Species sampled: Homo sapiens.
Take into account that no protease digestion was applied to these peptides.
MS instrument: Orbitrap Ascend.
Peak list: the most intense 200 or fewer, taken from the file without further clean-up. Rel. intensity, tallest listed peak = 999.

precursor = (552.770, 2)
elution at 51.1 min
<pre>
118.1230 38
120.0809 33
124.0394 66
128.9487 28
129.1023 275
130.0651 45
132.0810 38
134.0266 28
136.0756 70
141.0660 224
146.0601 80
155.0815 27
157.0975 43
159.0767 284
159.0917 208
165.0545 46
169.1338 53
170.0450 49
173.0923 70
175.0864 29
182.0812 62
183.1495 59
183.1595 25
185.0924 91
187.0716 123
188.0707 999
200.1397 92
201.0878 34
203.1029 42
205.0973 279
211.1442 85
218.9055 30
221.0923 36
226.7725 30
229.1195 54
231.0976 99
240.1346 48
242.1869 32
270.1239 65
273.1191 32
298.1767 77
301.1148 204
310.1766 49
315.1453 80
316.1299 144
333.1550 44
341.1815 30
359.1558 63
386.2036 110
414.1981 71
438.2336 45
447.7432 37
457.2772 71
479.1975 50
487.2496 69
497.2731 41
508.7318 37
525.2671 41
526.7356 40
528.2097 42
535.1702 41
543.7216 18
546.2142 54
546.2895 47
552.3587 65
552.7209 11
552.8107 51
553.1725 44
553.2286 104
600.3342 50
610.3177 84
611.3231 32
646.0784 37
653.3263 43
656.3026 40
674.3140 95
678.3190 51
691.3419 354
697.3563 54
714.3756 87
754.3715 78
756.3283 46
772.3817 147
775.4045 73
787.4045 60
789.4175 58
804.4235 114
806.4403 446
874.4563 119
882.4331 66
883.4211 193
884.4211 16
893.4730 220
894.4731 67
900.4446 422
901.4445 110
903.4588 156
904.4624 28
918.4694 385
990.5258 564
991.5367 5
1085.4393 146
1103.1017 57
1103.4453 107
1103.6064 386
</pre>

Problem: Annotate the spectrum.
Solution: 205.10 [y1 +W], 333.16 [y2 +Q], 691.34 [y5 +KTE], 804.42 [y6 +L], 918.47 [y7 +N], 187.07 [b2 +GE], 301.11 [b3 +N], 414.20 [b4 +L], 772.38 [b7 +KTE], 900.44 [b8 +Q], 315.15 [y2-H2O], 316.13 [y2-NH3], 546.21 [y4-NH3], 674.31 [y5-NH3], 787.40 [y6-NH3], 525.27 [b5-NH3], 754.37 [b7-H2O], 882.43 [b8-H2O], 883.42 [b8-NH3], 159.08 [a2], 273.12 [a3], 386.20 [a4], 359.16 [internal-TEQ], 457.28 [internal-NLKT], 487.25 [internal-KTEQ], 159.09 [imm(W)], 884.42 [b8-NH3+i], 901.44 [b8+i]

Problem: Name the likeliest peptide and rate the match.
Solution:
- GENLKTEQW: near certain
Likely interfering peptide: LPSPVTAQKY (2+, m/z 552.31): 182.08 [y1], 211.14 [b2], 298.18 [b3], 310.18 [y2], 438.23 [y3], 610.32 [y5], 806.44 [y7], 893.47 [y8], 990.53 [y9]